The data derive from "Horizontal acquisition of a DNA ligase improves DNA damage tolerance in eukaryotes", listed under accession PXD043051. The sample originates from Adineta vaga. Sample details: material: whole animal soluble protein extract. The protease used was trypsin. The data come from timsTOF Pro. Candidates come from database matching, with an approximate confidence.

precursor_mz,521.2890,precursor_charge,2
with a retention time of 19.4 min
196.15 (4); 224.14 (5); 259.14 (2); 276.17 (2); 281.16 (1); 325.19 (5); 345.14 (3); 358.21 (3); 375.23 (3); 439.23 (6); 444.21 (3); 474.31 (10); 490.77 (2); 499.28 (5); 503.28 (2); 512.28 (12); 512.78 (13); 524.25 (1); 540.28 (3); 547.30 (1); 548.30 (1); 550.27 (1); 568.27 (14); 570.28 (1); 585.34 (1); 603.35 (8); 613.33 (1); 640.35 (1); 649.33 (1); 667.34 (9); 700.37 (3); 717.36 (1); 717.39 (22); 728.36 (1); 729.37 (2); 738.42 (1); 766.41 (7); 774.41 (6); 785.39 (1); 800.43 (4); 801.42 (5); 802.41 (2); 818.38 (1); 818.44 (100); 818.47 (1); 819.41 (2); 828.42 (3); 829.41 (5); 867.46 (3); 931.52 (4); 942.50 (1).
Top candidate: not identified
Observed mass: 1040.563 Da